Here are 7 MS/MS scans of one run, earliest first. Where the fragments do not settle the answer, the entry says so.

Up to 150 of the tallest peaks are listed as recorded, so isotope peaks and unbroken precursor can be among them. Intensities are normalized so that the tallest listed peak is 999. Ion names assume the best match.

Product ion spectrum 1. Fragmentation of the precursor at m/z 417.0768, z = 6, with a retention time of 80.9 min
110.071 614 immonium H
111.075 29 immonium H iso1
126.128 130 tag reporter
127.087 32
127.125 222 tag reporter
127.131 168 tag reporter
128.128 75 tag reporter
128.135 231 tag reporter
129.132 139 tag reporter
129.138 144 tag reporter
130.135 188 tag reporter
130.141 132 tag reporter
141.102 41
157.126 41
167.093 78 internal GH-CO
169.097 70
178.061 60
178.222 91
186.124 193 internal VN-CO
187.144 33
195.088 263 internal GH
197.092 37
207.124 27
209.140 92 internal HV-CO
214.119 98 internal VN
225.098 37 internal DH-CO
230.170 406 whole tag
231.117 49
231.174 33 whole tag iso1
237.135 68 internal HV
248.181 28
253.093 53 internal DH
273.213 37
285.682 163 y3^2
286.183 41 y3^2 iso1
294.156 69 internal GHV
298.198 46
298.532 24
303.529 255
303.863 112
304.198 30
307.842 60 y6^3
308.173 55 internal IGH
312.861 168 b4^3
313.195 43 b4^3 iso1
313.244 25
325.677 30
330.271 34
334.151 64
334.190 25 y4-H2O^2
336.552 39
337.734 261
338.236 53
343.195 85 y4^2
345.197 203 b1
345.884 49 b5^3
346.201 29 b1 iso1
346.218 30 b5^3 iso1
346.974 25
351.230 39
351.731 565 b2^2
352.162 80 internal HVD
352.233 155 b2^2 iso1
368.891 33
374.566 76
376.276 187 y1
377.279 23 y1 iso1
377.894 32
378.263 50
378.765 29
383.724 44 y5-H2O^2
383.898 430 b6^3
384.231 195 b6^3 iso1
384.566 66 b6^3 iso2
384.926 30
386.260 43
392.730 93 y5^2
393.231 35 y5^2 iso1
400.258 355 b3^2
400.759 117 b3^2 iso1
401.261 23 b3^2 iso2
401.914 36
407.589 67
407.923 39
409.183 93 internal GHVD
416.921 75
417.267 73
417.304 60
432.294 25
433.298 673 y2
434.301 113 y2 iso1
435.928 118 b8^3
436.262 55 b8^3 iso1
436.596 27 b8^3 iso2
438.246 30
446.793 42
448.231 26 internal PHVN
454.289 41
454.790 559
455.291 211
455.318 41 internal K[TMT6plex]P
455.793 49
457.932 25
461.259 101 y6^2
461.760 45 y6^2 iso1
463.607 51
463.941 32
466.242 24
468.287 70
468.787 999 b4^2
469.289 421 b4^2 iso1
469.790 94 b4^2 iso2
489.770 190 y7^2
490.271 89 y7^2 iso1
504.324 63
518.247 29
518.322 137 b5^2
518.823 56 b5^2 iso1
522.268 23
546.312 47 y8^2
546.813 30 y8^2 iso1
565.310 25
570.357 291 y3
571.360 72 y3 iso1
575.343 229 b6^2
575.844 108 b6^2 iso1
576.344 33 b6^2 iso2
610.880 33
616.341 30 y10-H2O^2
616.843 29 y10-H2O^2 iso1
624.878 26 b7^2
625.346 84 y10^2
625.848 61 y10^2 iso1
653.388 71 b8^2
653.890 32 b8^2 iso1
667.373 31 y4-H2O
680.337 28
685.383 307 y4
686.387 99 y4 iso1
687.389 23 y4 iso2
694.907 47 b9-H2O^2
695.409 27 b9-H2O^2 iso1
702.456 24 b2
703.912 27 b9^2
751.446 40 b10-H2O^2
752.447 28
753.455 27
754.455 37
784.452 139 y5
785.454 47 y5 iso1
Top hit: [TMT6plex]-DK[TMT6plex]PHVNVGTIGHVDHGK[TMT6plex]
ID confidence: high, 99%
Alternative assignments: none
Modifications: a TMT 6/10/11-plex tag on the N-terminus, a TMT 6/10/11-plex tag on K2 and a TMT 6/10/11-plex tag on K17; Mass error: +0.1 ppm; Source protein: Elongation factor Tu, mitochondrial (Tufm, Q8BFR5)

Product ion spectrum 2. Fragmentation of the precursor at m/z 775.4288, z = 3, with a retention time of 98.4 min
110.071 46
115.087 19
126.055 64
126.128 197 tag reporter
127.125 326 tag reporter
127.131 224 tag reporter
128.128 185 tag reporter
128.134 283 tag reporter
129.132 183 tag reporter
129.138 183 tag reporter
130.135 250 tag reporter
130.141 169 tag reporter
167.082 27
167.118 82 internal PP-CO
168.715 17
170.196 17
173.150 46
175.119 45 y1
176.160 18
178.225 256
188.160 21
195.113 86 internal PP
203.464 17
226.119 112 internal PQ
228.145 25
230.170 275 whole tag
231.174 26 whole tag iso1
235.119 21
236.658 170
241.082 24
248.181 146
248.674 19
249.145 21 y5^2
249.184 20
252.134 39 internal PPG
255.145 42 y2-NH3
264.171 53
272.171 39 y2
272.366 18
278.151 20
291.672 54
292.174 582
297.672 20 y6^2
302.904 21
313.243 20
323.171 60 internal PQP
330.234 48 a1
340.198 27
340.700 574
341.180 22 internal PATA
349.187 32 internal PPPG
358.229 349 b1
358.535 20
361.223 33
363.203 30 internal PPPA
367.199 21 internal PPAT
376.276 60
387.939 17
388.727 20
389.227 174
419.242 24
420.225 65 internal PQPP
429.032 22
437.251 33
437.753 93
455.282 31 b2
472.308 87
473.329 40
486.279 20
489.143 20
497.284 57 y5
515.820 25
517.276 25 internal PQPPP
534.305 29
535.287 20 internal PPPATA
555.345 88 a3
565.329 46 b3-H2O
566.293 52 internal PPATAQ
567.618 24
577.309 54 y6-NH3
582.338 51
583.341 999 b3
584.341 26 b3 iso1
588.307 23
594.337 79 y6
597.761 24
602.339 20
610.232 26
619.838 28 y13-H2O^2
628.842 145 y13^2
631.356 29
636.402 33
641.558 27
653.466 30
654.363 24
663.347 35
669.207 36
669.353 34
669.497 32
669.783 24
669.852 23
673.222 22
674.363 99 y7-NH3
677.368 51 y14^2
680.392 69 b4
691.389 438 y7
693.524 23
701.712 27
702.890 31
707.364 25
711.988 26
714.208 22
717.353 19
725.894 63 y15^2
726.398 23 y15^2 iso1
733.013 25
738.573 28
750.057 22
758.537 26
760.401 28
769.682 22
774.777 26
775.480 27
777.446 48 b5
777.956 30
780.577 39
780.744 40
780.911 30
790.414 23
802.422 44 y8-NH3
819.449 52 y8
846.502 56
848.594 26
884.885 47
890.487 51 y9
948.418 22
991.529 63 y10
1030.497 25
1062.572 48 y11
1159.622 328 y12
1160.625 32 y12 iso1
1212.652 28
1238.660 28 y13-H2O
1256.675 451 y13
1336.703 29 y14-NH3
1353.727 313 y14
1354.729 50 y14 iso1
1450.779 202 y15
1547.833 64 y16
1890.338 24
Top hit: [TMT6plex]-QPQPPPPPPPATAQPPPGAPR
ID confidence: high, 99%
Alternative assignments: none
Modifications: a TMT 6/10/11-plex tag on the N-terminus; Mass error: +0.2 ppm; Source protein: Striatin-interacting protein 1 (Strip1, Q8C079)

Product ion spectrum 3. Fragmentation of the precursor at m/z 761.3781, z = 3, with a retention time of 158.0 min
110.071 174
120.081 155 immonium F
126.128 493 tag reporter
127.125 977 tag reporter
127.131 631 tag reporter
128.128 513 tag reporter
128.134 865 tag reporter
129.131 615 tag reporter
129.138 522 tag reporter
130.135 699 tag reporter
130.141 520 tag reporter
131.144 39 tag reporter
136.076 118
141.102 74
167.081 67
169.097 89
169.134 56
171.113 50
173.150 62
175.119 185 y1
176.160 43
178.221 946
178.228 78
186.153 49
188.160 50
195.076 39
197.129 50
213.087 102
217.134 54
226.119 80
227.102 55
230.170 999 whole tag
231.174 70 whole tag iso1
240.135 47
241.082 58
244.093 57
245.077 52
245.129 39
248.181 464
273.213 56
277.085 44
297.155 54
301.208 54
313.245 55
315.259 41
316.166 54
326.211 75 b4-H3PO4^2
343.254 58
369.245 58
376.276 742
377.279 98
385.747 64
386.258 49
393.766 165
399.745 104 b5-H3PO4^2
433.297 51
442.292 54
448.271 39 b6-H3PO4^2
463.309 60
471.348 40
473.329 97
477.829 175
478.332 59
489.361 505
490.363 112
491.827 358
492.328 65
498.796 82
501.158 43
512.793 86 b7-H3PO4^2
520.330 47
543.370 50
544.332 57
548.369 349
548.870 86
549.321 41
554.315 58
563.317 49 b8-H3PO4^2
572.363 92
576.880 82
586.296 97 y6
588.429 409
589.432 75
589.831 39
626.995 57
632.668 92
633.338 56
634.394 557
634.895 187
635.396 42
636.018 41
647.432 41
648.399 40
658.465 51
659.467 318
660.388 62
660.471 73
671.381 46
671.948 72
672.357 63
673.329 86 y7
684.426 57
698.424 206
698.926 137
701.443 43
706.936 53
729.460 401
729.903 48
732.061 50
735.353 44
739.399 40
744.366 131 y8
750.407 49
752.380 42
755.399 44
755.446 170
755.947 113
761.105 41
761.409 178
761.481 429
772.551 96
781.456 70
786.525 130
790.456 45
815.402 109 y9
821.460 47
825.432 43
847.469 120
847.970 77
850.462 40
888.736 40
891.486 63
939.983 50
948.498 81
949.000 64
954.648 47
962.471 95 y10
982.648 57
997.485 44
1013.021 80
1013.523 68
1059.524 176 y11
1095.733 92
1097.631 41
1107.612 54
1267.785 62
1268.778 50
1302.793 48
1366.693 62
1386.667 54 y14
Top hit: [TMT6plex]-RPVS[Phospho]FPETPFAASPAGADR
ID confidence: fairly high, 90%
Alternative assignments: none
Modifications: a TMT 6/10/11-plex tag on the N-terminus and phosphorylation on S4; Mass error: +1.3 ppm; Source protein: Signal-induced proliferation-associated 1-like protein 3 (Sipa1l3, G3X9J0)

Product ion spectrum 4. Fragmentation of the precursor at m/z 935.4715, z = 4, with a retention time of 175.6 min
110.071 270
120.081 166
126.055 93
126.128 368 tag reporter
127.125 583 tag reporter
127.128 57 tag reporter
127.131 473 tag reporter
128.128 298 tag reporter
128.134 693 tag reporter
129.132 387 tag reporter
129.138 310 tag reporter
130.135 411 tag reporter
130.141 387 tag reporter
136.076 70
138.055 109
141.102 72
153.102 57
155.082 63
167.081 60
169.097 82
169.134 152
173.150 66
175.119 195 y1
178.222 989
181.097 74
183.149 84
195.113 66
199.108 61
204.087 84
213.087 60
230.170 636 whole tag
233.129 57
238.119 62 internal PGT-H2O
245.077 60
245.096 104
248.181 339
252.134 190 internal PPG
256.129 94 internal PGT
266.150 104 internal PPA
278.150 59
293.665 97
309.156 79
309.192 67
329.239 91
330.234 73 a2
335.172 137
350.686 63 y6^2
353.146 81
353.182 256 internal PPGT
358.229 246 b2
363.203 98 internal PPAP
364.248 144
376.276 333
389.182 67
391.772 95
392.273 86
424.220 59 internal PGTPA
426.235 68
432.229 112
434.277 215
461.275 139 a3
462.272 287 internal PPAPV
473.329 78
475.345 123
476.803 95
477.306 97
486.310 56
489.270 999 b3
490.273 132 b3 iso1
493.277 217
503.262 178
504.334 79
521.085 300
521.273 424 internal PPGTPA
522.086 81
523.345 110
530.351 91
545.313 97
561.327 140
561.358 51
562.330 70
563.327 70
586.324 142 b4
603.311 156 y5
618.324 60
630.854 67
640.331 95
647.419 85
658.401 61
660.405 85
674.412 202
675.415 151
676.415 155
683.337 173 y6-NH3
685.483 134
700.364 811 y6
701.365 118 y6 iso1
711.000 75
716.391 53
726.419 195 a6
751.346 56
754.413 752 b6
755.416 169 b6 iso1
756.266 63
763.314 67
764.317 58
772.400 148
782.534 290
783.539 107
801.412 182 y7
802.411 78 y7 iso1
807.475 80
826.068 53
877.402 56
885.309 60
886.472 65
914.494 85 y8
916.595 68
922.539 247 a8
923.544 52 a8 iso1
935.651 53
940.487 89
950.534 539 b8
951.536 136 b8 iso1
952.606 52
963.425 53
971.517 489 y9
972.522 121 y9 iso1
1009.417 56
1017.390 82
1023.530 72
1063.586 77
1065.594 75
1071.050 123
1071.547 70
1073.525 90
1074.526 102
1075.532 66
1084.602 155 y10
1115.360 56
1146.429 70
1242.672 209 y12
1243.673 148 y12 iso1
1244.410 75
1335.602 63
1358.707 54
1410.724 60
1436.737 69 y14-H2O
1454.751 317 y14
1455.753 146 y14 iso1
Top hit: [TMT6plex]-GAMPPAPVPPGTPAPPGPATM[Oxidation]M[Oxidation]PDGTLGLTPPTTER
ID confidence: fairly high, 90%
Alternative assignments: none
Modifications: a TMT 6/10/11-plex tag on the N-terminus, oxidation on M21 and oxidation on M22; Mass error: -2.7 ppm; Source protein: Non-POU domain-containing octamer-binding protein (Nono, Q99K48)

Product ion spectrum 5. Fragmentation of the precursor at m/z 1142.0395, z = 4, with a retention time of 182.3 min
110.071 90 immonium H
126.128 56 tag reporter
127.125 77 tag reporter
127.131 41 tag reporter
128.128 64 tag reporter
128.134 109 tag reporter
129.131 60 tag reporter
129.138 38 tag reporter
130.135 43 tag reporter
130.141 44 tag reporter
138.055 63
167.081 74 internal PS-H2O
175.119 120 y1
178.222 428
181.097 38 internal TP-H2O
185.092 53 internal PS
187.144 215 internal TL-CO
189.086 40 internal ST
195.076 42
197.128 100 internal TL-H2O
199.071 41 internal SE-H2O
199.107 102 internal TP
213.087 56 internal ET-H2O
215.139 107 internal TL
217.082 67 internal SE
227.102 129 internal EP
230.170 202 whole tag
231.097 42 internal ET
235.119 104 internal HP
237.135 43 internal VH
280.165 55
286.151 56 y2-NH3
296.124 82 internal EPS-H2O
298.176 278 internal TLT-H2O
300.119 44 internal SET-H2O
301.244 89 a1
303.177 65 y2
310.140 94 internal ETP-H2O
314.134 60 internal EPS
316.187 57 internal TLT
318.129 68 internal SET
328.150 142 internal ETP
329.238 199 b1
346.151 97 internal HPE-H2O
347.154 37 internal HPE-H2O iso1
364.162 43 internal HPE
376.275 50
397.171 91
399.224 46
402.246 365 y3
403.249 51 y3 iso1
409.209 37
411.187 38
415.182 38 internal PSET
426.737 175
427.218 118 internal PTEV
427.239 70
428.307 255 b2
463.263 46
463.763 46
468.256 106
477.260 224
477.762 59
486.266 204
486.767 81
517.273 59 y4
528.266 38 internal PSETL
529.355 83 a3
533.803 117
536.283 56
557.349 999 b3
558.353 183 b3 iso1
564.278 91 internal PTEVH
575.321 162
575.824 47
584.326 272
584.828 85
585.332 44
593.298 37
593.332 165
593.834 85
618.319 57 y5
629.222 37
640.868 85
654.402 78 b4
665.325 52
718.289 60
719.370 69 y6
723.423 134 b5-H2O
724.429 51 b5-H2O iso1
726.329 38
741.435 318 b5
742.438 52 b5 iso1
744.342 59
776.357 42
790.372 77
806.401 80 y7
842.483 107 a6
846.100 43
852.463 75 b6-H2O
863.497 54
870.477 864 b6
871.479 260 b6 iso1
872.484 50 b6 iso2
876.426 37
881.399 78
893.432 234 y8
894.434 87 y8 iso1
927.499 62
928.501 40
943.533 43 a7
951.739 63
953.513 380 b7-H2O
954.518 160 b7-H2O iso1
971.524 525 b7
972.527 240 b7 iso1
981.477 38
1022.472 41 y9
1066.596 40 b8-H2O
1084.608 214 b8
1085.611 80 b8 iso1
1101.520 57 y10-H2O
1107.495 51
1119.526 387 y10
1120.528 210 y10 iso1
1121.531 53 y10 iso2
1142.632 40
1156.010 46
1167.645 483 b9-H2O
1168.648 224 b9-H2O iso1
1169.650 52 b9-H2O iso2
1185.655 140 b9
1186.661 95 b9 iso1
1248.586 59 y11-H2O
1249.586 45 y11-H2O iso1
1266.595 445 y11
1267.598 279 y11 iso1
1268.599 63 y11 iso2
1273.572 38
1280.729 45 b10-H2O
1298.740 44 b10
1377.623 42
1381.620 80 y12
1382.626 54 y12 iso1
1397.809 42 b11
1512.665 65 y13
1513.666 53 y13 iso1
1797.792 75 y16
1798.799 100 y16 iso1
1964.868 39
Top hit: [TMT6plex]-VVEPSETLTIVSETPTEVHPEPS[Phospho]PSTMDFPESSTTDVQR
ID confidence: low, 55%
Alternative assignments: [TMT6plex]-VVEPSETLTIVSET[Phospho]PTEVHPEPSPSTMDFPESSTTDVQR (very low, 25%); [TMT6plex]-VVEPSETLTIVS[Phospho]ETPTEVHPEPSPSTMDFPESSTTDVQR (very low, 10%); [TMT6plex]-VVEPSETLTIVSETPT[Phospho]EVHPEPSPSTMDFPESSTTDVQR (very low, 5%)
Positional isomers that this scan does not fully resolve.
Source protein: Protein SON (Son, Q9QX47)

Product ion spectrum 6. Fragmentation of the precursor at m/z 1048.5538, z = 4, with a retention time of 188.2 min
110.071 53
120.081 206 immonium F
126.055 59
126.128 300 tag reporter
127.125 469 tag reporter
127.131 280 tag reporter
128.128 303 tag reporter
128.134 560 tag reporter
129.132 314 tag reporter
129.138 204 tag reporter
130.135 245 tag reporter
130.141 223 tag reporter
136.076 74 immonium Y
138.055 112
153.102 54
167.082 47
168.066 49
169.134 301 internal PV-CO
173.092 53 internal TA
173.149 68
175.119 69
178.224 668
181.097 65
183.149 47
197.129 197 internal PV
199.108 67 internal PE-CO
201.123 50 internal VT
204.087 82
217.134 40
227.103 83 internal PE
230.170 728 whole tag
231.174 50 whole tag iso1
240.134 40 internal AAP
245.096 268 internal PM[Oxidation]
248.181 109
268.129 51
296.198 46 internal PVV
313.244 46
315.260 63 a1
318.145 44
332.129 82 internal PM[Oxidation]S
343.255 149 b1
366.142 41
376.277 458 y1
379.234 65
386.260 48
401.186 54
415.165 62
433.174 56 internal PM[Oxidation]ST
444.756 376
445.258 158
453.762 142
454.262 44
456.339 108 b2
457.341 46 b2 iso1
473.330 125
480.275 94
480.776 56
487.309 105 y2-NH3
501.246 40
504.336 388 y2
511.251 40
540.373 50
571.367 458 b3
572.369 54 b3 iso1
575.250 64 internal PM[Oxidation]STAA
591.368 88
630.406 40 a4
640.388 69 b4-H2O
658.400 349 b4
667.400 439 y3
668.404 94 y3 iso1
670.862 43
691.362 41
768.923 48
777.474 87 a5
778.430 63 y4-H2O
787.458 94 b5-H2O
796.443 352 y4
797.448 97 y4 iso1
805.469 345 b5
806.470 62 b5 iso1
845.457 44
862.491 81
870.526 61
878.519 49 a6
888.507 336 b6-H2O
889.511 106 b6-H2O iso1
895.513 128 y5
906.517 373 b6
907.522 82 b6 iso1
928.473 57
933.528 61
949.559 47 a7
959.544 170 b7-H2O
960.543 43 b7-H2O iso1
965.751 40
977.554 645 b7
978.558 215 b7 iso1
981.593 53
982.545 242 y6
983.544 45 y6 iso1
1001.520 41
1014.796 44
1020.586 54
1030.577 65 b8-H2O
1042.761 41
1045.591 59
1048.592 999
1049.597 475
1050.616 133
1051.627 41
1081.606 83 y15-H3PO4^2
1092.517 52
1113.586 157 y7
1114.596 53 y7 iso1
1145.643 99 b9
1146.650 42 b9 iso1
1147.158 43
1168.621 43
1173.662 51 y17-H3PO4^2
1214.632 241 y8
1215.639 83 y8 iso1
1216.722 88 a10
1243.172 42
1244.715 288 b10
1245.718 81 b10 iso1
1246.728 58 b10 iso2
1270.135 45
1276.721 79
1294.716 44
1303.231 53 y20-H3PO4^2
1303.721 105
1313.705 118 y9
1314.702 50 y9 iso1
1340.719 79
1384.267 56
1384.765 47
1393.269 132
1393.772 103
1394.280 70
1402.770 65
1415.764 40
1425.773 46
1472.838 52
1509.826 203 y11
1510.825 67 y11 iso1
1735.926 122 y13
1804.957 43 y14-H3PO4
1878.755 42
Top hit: [TMT6plex]-ILDSFTAAPVPM[Oxidation]STAALK[TMT6plex]S[Phospho]PEPVVTMSVEYQK[TMT6plex]
ID confidence: fairly high, 95%
Alternative assignments: none
Modifications: a TMT 6/10/11-plex tag on the N-terminus, oxidation on M12, a TMT 6/10/11-plex tag on K18, phosphorylation on S19 and a TMT 6/10/11-plex tag on K32; Mass error: -1.0 ppm; Source protein: Protein SON (Son, Q9QX47)

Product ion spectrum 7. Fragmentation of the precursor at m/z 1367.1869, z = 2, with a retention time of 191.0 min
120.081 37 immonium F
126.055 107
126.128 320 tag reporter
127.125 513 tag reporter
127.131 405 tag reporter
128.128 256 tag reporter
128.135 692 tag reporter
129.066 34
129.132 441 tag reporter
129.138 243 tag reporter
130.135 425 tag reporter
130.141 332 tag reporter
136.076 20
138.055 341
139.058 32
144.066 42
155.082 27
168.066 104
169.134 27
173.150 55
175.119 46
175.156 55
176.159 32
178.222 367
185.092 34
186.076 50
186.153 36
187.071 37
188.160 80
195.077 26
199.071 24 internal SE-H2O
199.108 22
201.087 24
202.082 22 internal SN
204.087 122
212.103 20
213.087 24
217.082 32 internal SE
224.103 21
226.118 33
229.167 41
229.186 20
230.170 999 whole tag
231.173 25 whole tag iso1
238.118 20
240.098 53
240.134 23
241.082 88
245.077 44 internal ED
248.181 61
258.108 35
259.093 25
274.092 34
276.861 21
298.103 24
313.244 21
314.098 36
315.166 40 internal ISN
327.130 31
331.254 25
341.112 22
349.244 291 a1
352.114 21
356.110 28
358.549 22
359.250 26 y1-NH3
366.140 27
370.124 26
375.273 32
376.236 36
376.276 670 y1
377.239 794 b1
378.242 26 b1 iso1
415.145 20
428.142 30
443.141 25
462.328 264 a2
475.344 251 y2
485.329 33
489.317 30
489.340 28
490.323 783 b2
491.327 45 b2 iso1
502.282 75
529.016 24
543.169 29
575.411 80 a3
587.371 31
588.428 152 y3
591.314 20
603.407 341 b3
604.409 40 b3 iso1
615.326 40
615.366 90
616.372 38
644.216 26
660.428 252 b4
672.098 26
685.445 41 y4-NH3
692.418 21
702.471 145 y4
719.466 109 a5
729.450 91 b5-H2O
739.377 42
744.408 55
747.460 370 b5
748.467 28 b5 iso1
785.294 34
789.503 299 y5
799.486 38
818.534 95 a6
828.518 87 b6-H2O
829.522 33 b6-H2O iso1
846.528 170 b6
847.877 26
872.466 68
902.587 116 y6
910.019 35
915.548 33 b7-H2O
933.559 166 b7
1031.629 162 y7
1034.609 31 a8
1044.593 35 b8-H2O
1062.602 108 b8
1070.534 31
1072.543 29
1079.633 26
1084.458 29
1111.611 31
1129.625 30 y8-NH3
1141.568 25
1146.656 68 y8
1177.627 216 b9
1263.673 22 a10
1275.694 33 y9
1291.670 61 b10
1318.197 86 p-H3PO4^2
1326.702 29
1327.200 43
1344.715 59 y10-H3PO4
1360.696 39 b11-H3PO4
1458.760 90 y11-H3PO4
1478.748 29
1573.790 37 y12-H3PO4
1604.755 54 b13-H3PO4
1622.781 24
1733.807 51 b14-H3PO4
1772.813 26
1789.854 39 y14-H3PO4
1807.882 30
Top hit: [TMT6plex]-FIIGSVSEDNS[Phospho]EDEISNLVK[TMT6plex]
ID confidence: high, 99%
Alternative assignments: none
Modifications: a TMT 6/10/11-plex tag on the N-terminus, phosphorylation on S11 and a TMT 6/10/11-plex tag on K20; Mass error: +1.1 ppm; Source protein: Acetyl-CoA carboxylase 1 (Acaca, Q5SWU9)

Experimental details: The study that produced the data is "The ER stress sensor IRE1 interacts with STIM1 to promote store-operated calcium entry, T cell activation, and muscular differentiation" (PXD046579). Sample source (organism): Mus musculus. Phosphoproteomic comparison of IRE1 knockout mouse embryonic fibroblasts with knockout cells re-expressing HA-tagged IRE1, grown in 25 mM glucose medium. Biological replicates of both genotypes were TMT-labelled, pooled and analysed in a single multiplexed run after phosphopeptide enrichment. Sample conditions: strain: mouse embryonic fibroblasts; material: cells; medium: 25 mM glucose medium; extract: Fe-NTA phosphopeptide enrichment; mixed genotypes: IRE1 knockout and IRE1 knockout with IRE1-HA re-expression. Protease for the digest: trypsin. Instrument used: Orbitrap Fusion Lumos. Fragmentation used: HCD.